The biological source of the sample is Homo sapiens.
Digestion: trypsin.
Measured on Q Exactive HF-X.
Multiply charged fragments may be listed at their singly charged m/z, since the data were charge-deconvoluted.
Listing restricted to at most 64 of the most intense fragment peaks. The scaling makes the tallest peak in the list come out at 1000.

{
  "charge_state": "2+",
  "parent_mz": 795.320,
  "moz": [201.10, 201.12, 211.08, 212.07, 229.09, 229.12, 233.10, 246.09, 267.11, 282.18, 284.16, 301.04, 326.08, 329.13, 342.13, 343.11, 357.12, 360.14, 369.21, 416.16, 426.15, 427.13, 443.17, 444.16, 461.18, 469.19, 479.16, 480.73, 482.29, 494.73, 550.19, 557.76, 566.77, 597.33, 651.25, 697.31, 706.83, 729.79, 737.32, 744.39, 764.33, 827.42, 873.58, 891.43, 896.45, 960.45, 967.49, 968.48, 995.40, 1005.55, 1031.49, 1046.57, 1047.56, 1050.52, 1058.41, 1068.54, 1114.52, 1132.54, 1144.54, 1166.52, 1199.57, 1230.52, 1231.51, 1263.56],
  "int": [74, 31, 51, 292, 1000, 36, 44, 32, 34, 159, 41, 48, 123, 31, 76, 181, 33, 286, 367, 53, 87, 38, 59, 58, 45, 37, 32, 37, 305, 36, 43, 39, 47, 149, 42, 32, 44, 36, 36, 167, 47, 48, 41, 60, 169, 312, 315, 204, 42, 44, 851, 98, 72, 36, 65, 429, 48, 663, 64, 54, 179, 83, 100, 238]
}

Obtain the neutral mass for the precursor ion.
The m/z less the proton mass (1.00728), all multiplied by 2, is 1588.625 Da.

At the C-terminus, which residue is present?
Lysine (K)

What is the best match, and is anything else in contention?
NNMTAS(ph)M(ox)FDLSMK(+4)
Assignment confidence: high, 99%

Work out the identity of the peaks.
201.10: a2, 201.12: internal LS, 211.08: b2-H2O, 212.07: b2-NH3, 229.09: b2, 233.10: internal MT, 246.09: internal NM, 282.18: y2, 342.13: b3-H2O, 343.11: b3-NH3, 360.14: b3, 369.21: y3, 443.17: b4-H2O, 444.16: b4-NH3, 461.18: b4, 482.29: y4, 566.77: y10-H3PO4^2, 597.33: y5, 729.79: y12-NH3^2, 744.39: y6, 891.43: y7, 960.45: y8-H3PO4, 1031.49: y9-H3PO4, 1132.54: y10-H3PO4, 1230.52: y10, 1263.56: y11-H3PO4